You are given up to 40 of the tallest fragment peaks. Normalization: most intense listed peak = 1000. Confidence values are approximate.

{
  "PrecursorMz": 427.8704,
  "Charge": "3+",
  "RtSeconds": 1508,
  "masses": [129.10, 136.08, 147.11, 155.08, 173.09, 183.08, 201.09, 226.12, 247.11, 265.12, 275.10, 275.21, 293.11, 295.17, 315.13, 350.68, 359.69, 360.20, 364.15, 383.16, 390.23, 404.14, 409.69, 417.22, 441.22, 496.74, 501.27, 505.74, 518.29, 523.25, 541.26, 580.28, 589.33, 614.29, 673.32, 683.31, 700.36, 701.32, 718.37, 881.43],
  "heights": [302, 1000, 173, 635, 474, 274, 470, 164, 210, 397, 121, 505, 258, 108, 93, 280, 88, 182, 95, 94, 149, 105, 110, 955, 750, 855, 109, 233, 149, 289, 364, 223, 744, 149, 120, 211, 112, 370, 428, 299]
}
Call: EAAEYEAQDKK (prob. 0.99)
Molecular formula: C54H84N14O22
Theoretical neutral mass: 1280.5885 Da
Error: +0.7 ppm
Bonds covered: 9 of 10
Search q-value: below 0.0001
Ion assignments: 136.08 imm(Y); 496.74 y8-H2O++; 441.22 y7++; 589.33 y5; 275.21 y2; 173.09 a2; 201.09 b2; 718.37 y6; 265.12 int EY-CO; 541.26 y9++; 129.10 y1-H2O; 881.43 y7; 350.68 y6-H2O++; 183.08 b2-H2O; 293.11 int EY; 505.74 y8++; 147.11 y1; 518.29 y4; 390.23 y3; 275.10 int EY-H2O; 700.36 y6-H2O; 501.27 y4-NH3; 295.17 y5++; 364.15 int AEY; 383.16 b4-H2O; 315.13 int AQD; 359.69 y6++

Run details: Proteins were cut into peptides with trypsin. The experiment used Orbitrap Fusion as its mass spectrometer.